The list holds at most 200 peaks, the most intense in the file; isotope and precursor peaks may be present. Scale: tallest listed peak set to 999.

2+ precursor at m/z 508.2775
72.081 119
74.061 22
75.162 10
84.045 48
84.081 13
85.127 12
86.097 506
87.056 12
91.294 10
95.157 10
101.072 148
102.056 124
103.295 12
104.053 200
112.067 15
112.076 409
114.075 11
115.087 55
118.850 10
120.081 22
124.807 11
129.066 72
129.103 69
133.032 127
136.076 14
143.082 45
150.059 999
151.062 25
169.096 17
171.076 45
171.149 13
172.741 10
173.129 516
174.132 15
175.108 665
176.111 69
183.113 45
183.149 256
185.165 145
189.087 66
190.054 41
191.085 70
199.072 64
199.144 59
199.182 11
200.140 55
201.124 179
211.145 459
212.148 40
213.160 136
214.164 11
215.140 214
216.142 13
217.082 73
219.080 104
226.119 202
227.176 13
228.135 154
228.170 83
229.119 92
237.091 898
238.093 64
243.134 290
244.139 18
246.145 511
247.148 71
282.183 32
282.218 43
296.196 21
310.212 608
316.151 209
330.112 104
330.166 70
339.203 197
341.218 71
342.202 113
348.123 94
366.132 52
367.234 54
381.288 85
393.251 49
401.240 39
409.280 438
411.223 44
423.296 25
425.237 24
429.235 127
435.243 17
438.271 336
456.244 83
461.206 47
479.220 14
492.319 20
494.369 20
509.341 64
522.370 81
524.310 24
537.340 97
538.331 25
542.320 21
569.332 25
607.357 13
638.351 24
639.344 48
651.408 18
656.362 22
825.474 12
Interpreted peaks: 150.059 -> y(1) +M; 237.091 -> y(2) +S; 366.132 -> y(3) +E; 479.220 -> y(4) +I; 129.066 -> b(2) +GA; 226.119 -> b(3) +P; 339.203 -> b(4) +L; 438.271 -> b(5) +V; 537.340 -> b(6) +V; 219.080 -> y(2)-H2O; 348.123 -> y(3)-H2O; 461.206 -> y(4)-H2O; 101.072 -> a(2); 282.183 -> internal APL; 310.212 -> internal PLV; 330.166 -> internal IES; 342.202 -> internal VIE; 409.280 -> internal PLVV; 429.235 -> internal VIES; 522.370 -> internal PLVVI; 651.408 -> internal PLVVIE; 72.081 -> immonium V; 84.045 -> immonium E-H2O; 86.097 -> immonium L/I; 102.056 -> immonium E; 104.053 -> immonium M; 151.062 -> y(1) isotope; 238.093 -> y(2) isotope
Proposed peptide: GAPLVVIESM, probability 99%
Modifications: none
Formula: C45H78N10O14S
Mass error: -1.5 ppm
Cleavages seen: 8 of 9
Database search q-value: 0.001
From protein: Uncharacterized protein (SMACR_01282, A0A8S8ZXI4)
Position in protein: 693-702
Organism: Sordaria macrospora
Specificity: one end was not made by the enzyme
Residues whose order the peaks leave open: G1-A2

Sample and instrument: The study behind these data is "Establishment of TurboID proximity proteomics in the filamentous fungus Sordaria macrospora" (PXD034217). The sample was sourced from Sordaria macrospora. Sample details: material: mycelium; medium: Sordaria Westergaard's medium with 50 nM biotin and 40 mg/L arginine; time: 4 days growth; treatment: biotin boost 10 µM, 30 min; extract: biotin affinity purification (Strep-Tactin). The peptides come from proteins digested with trypsin. Spectrometer: Q Exactive HF. The peak lists were processed by MaxQuant, which moves fragments of known charge to their 1+ m/z.